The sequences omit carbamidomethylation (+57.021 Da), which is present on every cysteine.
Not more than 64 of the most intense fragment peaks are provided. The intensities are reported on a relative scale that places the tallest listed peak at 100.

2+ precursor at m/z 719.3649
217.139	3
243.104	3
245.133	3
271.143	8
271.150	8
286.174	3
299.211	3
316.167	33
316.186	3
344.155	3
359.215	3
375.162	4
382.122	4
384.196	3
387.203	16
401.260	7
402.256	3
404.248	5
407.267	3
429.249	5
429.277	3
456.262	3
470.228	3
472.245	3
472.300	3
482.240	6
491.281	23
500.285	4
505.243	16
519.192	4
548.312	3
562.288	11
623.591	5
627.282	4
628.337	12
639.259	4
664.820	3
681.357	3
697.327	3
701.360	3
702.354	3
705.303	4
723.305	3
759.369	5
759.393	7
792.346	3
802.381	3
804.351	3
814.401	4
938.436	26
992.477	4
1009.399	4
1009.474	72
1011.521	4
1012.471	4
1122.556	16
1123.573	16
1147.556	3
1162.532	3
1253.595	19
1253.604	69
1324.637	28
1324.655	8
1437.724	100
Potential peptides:
1. IAMIAYM[+15.9949]HSLGSK (confident, 99%)
Modified residues: oxidation on M7 | Share of listed intensity explained: 66% | Bond coverage: 9 of 12 | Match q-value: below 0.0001 | From protein: Cytochrome c2 (CCNA_03030, A0A0H3CC26) | Species: Caulobacter vibrioides
Explained peaks: 1437.724 [precursor] | 1009.474 [y9] | 1253.604 [y11] | 316.167 [b3] | 1324.637 [y12] | 938.436 [y8] | 491.281 [y5] | 387.203 [int. AMIA] | 1122.556 [y10] | 505.243 [y9^2] | 628.337 [y6] | 404.248 [y4] | 429.249 [b4] | 500.285 [b5] | 245.133 [int. MI] | 1147.556 [b10]

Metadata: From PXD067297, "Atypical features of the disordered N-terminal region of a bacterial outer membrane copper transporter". The biological source of the sample is Caulobacter vibrioides NA1000. Experimental condition: strain: NA1000; medium: PYE. Enzyme: trypsin. The mass spectrometer used for acquisition was timsTOF Pro.